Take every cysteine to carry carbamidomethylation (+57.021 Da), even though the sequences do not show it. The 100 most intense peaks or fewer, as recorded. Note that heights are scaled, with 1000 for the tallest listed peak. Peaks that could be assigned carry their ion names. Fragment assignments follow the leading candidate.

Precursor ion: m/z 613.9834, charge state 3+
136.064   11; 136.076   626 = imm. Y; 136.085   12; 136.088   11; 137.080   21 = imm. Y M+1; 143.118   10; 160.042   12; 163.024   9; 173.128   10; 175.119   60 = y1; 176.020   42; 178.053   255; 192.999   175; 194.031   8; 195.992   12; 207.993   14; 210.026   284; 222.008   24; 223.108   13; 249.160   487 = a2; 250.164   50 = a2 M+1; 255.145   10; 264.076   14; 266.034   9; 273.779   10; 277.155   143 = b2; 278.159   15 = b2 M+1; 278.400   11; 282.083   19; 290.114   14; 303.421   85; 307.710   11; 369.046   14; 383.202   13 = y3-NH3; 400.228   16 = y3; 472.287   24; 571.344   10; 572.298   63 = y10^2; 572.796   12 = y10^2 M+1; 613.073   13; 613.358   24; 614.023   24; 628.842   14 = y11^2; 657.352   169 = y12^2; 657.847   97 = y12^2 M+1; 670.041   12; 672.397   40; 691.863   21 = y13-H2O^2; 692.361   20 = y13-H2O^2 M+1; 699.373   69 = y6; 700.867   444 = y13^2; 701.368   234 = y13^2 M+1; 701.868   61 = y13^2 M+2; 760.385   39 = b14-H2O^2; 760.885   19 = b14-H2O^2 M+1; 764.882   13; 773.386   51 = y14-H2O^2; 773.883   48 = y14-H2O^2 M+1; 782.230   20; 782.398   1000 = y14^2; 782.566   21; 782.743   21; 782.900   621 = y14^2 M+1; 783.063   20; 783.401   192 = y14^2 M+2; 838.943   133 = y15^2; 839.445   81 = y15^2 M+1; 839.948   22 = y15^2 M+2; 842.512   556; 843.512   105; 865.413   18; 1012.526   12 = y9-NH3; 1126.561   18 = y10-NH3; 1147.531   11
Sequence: YLYSGINSSRPTTPQR - very high
Elemental formula: C80H126N24O26
Explained intensity: 71%
Cleavages seen: 9 of 15
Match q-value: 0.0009
From protein: Serine/threonine-protein phosphatase (Dvir\GJ14803, B4MEF0)
Protein positions: 420-435
Order not fixed by the main ion series: N7-R10, P11-T13, P14-Q15

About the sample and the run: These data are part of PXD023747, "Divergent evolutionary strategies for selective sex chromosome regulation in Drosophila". The sample originates from Drosophila virilis. Recorded for this sample: treatment: FLAG-only control pull-down; extract: anti-FLAG affinity purification, on-bead tryptic digest. The protease used was trypsin. Instrument: Q Exactive HF, HCD.